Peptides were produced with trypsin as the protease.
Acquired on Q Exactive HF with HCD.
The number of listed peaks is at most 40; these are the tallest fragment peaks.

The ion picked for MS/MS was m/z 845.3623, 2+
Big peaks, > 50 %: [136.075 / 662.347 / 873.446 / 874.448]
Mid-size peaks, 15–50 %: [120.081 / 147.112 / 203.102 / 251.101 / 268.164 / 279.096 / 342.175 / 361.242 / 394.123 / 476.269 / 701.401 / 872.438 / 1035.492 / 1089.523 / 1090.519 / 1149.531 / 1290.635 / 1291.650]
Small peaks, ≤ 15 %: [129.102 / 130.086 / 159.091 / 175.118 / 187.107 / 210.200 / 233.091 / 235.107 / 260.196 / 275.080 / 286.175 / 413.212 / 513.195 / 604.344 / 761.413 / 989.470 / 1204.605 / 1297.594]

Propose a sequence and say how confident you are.
YDDFNC[Carbamidomethyl]NVWDTLK
Match confidence: 99%

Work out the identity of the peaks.
y1 (147.112), y2 (260.196), y3 (361.242), y4 (476.269), y5 (662.347), y6 (761.413), y8 (1035.492), y9 (1149.531), b2 (279.096), b3 (394.123), y1-H2O (129.102), y1-NH3 (130.086), a2 (251.101), internal NC[Carbamidomethyl] (275.080), immonium F (120.081), immonium Y (136.075), immonium W (159.091)

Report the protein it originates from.
Guanine nucleotide-binding protein subunit beta-1 (LOC116297525, A0A6P8I946, Actinia tenebrosa), residues 289 to 301.

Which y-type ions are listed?
y1, y2, y3, y4, y5, y6, y8 and y9.